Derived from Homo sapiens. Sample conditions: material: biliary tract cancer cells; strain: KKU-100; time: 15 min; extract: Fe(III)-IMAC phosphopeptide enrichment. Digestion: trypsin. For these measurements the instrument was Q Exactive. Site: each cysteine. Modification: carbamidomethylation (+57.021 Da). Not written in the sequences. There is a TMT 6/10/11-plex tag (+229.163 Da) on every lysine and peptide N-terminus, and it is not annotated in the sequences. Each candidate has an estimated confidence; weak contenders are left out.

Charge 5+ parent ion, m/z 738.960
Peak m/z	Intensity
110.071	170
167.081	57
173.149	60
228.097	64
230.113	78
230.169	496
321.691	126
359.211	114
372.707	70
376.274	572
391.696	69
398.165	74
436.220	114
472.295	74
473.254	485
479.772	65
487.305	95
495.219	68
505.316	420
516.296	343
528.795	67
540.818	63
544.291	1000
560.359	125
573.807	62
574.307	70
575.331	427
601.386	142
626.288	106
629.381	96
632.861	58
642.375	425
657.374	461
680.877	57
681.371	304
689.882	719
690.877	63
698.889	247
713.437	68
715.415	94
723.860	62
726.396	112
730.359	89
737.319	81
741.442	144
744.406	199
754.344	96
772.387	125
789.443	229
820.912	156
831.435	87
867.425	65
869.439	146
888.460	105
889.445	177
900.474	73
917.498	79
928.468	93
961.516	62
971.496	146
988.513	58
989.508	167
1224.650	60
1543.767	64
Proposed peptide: ENALSSGTLQEEQRT[+79.9663]PPPGQDTQQFHEK
Chance of being right: 0.98
Chemical formula: C148[13C]8H247N42[15N]2O57P | Bond coverage: 18 of 27 | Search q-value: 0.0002 | Source protein: A-kinase anchor protein 13 (AKAP13, Q12802) | Location: 939-966 | Observed mass: 3689.764 Da | Residues the ladder does not order: L9-T15, G19-D21, T22-Q23
Matched peaks: 110.071 (imm(H)) | 230.113 (internal TQ) | 230.169 (whole tag) | 321.691 (y3 2+) | 359.211 (b1) | 376.274 (y1) | 398.165 (internal PGQD) | 473.254 (b2) | 487.305 (y2-H2O) | 495.219 (internal PPGQD) | 505.316 (y2) | 516.296 (a3) | 544.291 (b3) | 573.807 (y7 2+) | 574.307 (y7 2+ M+1) | 629.381 (a4) | 642.375 (y3) | 657.374 (b4) | 723.860 (y10 2+) | 726.396 (b5-H2O) | 744.406 (b5) | 772.387 (y11 2+) | 789.443 (y4) | 820.912 (y12 2+) | 831.435 (b6) | 869.439 (y13 2+) | 888.460 (b7) | 900.474 (y5-NH3) | 917.498 (y5) | 928.468 (b15-H3PO4 2+) | 961.516 (a8) | 971.496 (b8-H2O) | 989.508 (b8) | 1543.767 (y11)